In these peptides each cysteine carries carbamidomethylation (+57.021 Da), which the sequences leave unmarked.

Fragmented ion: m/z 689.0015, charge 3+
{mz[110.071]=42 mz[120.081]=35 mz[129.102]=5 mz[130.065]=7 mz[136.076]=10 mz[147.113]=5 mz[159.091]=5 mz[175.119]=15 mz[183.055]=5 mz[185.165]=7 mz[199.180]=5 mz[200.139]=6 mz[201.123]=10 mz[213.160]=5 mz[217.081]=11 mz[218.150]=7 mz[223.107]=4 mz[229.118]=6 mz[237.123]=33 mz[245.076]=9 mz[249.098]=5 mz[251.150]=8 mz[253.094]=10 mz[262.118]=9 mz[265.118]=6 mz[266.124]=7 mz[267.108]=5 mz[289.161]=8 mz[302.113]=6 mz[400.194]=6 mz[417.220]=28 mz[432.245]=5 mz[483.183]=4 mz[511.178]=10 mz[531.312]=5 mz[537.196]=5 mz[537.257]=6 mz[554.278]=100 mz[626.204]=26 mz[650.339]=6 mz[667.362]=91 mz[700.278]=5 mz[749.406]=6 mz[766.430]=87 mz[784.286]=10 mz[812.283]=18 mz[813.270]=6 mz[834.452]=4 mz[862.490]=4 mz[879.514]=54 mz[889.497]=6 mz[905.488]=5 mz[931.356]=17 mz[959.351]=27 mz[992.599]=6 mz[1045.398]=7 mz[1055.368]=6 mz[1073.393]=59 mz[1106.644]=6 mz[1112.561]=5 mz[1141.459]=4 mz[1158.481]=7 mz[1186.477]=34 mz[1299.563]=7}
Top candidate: DEEHDWFNILVLHQNR
ID confidence: 98%
Lower-ranked matches: none close
PTMs: none
Error: +0.6 ppm
Explained intensity: 84%
Bond coverage: 13 of 15
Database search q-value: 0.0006
Taxon: Spodoptera frugiperda
Order not fixed by the main ion series: D1-E2, E3-H4
Annotation: y4 (554.278) | y5 (667.362) | y6 (766.430) | b8 (1073.393) | y7 (879.514) | imm(H) (110.071) | imm(F) (120.081) | b9 (1186.477) | y3 (417.220) | b7 (959.351) | b5 (626.204) | b6 (812.283) | a7 (931.356) | y1 (175.119) | a2 (217.081) | b4 (511.178) | int. HD (253.094) | a6 (784.286) | b2 (245.076) | int. FN (262.118) | y2 (289.161) | int. LH (251.150) | int. LV-CO (185.165) | a9 (1158.481) | a8 (1045.398) | int. HQ (266.124) | b10 (1299.563) | y4-NH3 (537.257) | y8 (992.599) | int. DW (302.113) | y9 (1106.644) | y6-NH3 (749.406) | y3-NH3 (400.194) | y5-NH3 (650.339) | int. EH (267.108) | imm(W) (159.091) | int. EH-H2O (249.098) | b8²⁺ (537.196) | int. LV (213.160) | y7-NH3 (862.490) | a4 (483.183)

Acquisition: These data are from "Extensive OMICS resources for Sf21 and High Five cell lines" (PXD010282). Species listed for the study: Spodoptera frugiperda and Trichoplusia ni. Experimental condition: strain: Sf21; material: cells; extract: tryptic peptides, high pH reversed-phase prefractionated; method: MaxQuant Andromeda peak list, HCD FTMS. Proteins were digested with trypsin. Multiply charged fragments may be listed at their singly charged m/z, since the data were charge-deconvoluted.